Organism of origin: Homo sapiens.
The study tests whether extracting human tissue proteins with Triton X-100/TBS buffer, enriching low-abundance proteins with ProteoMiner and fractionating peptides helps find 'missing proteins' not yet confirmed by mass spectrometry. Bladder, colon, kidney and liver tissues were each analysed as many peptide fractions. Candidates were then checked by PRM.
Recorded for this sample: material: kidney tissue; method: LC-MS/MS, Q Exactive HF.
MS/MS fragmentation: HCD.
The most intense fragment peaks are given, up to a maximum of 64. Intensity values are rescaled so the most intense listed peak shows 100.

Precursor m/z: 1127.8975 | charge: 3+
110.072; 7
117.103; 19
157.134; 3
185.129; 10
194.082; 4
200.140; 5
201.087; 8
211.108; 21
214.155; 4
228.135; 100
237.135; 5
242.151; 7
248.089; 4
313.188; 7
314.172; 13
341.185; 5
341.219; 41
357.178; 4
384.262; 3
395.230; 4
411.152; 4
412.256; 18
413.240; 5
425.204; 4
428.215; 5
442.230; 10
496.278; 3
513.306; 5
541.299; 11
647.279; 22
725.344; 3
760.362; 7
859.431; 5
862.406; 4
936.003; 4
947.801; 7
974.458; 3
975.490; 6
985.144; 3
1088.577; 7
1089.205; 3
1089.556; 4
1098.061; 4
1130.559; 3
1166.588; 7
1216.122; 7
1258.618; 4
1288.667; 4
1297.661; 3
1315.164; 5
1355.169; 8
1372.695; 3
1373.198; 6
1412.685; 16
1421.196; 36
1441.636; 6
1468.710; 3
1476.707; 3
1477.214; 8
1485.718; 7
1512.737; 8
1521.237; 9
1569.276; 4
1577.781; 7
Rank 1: VQLAEPDLEQAAHLIQALSNHEDVIHVYDN (confidence 0.90)
Modified residues: none
Elemental formula: C148H229N41O50
Precursor error: +2.1 ppm
Explained intensity: 76%
Backbone bonds with an ion: 13 of 29
Source protein: Translational activator of cytochrome c oxidase 1 (TACO1, Q9BSH4)
Protein positions: 266-295
Taxon: Homo sapiens
Matched peaks: H immonium 110.072 | int. LA-CO 157.134 | int. LA 185.129 | a2 200.140 | int. AE 201.087 | b2-NH3 211.108 | int. QL-CO 214.155 | b2 228.135 | int. HV 237.135 | int. QL 242.151 | y2 248.089 | int. QLA 313.188 | int. LAE 314.172 | b3 341.219 | a4 384.262 | b4-NH3 395.230 | y3 411.152 | b4 412.256 | int. QLAE 442.230 | a5 513.306 | b5 541.299 | y5 647.279 | y6 760.362 | y7 859.431 | y8 974.458 | y22^2+ 1258.618 | y23^2+ 1315.164 | y25-NH3^2+ 1412.685 | y25^2+ 1421.196 | y12 1441.636 | y26-H2O^2+ 1476.707 | y26-NH3^2+ 1477.214 | y26^2+ 1485.718 | y27-NH3^2+ 1512.737 | y27^2+ 1521.237 | y28-NH3^2+ 1569.276 | y28^2+ 1577.781